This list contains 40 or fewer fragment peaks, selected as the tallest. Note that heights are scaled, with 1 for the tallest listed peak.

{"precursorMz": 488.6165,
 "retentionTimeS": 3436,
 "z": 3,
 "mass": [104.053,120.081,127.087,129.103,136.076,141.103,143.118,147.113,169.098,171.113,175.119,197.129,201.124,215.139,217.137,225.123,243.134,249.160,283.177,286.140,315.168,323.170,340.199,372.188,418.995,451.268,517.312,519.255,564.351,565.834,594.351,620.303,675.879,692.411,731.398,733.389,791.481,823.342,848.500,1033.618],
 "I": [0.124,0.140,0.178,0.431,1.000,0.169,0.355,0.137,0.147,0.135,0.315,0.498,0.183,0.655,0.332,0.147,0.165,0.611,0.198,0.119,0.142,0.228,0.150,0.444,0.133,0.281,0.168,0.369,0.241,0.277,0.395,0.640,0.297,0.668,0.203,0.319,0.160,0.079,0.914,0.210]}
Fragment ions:
| m/z | ion |
|---|---|
| 175.12 | y1 +R |
| 451.27 | y3 +YI |
| 564.35 | y4 +L |
| 692.41 | y6 +GA |
| 791.48 | y7 +V |
| 848.50 | y8 +G |
| 1033.62 | y9 +K[+57.0215] |
| 517.31 | y9^2+ |
| 565.83 | y10^2+ +P |
| 594.35 | y11^2+ +G |
| 675.88 | y12^2+ +Y |
| 249.16 | a2 |
| 283.18 | internal-PK[+57.0215] |
| 340.20 | internal-GPK[+57.0215] |
| 136.08 | Y immonium |
Plausible peptides: {"IYGPK[+57.0215]GVGALYIR": "90%"}
Modified residues: carbamidomethylation on K5
Elemental formula: C69H110N18O17
Calculated mass: 1462.8296 Da
Precursor error: -1.3 ppm
Bonds covered: 10 of 12
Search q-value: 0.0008
From protein: Cysteine desulfurase IscS (iscS2, Q18BE4)
Protein positions: 206-218
Order taken from the database: G8-A9, Y11-I12

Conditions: The sample was prepared from Clostridioides difficile 630. Conditions of this sample: strain: 630; material: spores; extract: total spore proteins, urea 8 M. Enzymatic digestion was performed using trypsin. Instrument used: Q Exactive HF. Fragmentation used: HCD.